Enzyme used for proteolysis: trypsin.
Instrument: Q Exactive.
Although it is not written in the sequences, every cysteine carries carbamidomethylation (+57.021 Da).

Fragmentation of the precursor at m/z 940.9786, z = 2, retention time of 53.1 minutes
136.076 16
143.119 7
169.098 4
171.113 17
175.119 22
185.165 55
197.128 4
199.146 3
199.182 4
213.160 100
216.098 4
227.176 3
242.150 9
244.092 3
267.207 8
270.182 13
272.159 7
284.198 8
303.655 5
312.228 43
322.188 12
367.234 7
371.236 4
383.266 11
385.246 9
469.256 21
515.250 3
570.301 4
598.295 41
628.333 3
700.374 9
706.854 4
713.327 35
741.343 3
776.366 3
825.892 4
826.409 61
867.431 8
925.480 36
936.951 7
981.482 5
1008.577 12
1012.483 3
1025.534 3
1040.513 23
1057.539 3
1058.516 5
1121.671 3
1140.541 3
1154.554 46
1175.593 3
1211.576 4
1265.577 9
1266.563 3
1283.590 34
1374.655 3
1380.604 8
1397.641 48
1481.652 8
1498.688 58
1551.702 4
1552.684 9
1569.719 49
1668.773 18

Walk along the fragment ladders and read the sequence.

The precursor sits at m/z 940.9786 with charge 2+, so the neutral mass is 1879.943 Da.

The y ions, taken from the C-terminus, build up from water plus a proton (19.018):
y1 175.119: +156.101 = R
y2 322.188: +147.069 = F
y3 469.256: +147.068 = F
y4 598.295: +129.039 = E
y5 713.327: +115.032 = D
y6 826.409: +113.082 = L/I
y7 925.480: +99.071 = V
y8 1040.513: +115.033 = D
y9 1154.554: +114.041 = N
y10 1283.590: +129.036 = E
y11 1397.641: +114.051 = N
y12 1498.688: +101.047 = T
y13 1569.719: +71.031 = A
The whole peptide (MH+) lies 311.23 above the last y ion, matching an unresolved gap

b series from the N-terminal end, starting value H+ (1.007):
b2 213.160: +212.153 = a gap that could be L/I + V
b3 312.228: +99.068 = V
b4 383.266: +71.038 = A

Result: <gap 212.153>VATNENDVLDEFFR, incomplete where a mass is shown. Read L as L or I.

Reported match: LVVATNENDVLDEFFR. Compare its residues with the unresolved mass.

Gap 212.153 -> LV (212.152)
Calculated mass 1879.932 Da; observed 1879.943 Da.

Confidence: 0.99
What each peak is: 143.119 -> int VA-CO, 171.113 -> int VA, 175.119 -> y1, 185.165 -> a2, 199.146 -> int VV, 213.160 -> b2, 216.098 -> int TN, 244.092 -> int NE, 270.182 -> int VVA, 272.159 -> int VAT, 312.228 -> b3, 322.188 -> y2, 383.266 -> b4, 469.256 -> y3, 598.295 -> y4, 713.327 -> y5, 825.892 -> y14-H2O 2+, 826.409 -> y6, 925.480 -> y7, 1040.513 -> y8, 1154.554 -> y9, 1265.577 -> y10-H2O, 1266.563 -> y10-NH3, 1283.590 -> y10, 1380.604 -> y11-NH3, 1397.641 -> y11, 1481.652 -> y12-NH3, 1498.688 -> y12, 1551.702 -> y13-H2O, 1552.684 -> y13-NH3, 1569.719 -> y13